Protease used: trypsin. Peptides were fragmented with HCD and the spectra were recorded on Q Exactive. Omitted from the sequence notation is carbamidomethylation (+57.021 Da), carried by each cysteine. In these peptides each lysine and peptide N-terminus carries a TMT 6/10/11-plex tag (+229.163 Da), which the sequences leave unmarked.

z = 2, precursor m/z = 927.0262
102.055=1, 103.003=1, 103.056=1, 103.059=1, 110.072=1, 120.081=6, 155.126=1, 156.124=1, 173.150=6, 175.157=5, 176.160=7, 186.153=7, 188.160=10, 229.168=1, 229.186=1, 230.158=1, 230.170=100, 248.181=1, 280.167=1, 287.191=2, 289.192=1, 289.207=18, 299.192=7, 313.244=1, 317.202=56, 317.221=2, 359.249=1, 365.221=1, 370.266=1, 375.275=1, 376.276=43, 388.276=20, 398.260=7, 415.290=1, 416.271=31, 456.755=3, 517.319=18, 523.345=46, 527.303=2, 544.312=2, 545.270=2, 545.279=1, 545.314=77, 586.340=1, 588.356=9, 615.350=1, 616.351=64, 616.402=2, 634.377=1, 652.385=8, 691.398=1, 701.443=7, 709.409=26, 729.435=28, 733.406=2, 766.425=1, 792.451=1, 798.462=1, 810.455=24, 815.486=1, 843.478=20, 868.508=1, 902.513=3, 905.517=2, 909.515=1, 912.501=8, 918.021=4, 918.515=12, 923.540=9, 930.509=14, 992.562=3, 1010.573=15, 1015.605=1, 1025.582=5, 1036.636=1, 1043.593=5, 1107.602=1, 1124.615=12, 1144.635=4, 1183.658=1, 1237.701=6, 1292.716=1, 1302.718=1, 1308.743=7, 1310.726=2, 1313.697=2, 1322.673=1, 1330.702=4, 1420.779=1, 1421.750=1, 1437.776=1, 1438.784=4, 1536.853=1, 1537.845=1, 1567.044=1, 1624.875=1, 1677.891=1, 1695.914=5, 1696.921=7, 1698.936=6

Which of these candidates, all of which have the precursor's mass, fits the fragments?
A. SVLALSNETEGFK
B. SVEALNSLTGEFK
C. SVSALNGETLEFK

(B)

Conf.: very high, 99%
Identified fragments: 102.055 [E immonium], 120.081 [F immonium], 230.170 [whole tag], 289.207 [a1], 317.202 [b1], 359.249 [y1-NH3], 376.276 [y1], 388.276 [a2], 398.260 [b2-H2O], 416.271 [b2], 517.319 [a3], 523.345 [y2], 527.303 [b3-H2O], 545.314 [b3], 588.356 [a4], 616.351 [b4], 634.377 [y3-H2O], 652.385 [y3], 691.398 [y4-H2O], 701.443 [a5], 709.409 [y4], 729.435 [b5], 792.451 [y5-H2O], 810.455 [y5], 815.486 [a6], 843.478 [b6], 902.513 [a7], 912.501 [b7-H2O], 918.021 [parent-H2O^2], 918.515 [parent-NH3^2], 923.540 [y6], 930.509 [b7], 992.562 [y7-H2O], 1010.573 [y7], 1015.605 [a8], 1025.582 [b8-H2O], 1043.593 [b8], 1124.615 [y8], 1144.635 [b9], 1183.658 [b10-H2O], 1237.701 [y9], 1302.718 [a11], 1308.743 [y10], 1330.702 [b11], 1437.776 [y11], 1536.853 [y12], 1537.845 [y12 M+1]